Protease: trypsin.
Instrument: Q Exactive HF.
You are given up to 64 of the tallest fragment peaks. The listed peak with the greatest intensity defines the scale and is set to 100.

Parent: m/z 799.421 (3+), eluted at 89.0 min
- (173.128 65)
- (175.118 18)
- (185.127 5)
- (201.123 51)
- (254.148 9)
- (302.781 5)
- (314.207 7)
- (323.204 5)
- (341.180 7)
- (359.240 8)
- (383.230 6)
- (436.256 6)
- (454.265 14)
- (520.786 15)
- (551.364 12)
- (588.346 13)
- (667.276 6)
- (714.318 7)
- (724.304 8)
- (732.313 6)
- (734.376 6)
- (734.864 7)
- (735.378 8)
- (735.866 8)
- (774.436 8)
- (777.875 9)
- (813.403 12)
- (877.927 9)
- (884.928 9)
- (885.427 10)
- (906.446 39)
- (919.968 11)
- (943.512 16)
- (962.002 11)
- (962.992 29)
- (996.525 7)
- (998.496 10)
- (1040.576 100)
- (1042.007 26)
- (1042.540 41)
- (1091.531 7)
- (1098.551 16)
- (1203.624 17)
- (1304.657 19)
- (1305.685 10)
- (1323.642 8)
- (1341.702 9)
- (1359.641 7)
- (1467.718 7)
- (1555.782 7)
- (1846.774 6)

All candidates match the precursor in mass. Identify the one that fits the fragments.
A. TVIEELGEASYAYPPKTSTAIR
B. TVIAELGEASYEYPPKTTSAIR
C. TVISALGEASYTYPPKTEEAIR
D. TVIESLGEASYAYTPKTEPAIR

The answer is TVISALGEASYTYPPKTEEAIR, option C. Matching b and y ions: 6 for A, 7 for B, 16 for C and 7 for D.

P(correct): 90%
Peaks accounted for: 173.128 -> a2; 175.118 -> y1; 185.127 -> internal AL; 201.123 -> b2; 314.207 -> b3; 323.204 -> internal PPK; 359.240 -> y3; 383.230 -> b4-18; 454.265 -> b5-18; 520.786 -> y9^2; 734.376 -> y12^2; 777.875 -> y13^2; 813.403 -> y14^2; 877.927 -> y15^2; 906.446 -> y16^2; 943.512 -> y8; 962.992 -> y17^2; 998.496 -> y18^2; 1040.576 -> y9; 1042.007 -> y19^2; 1098.551 -> y20^2; 1203.624 -> y10; 1304.657 -> y11; 1467.718 -> y12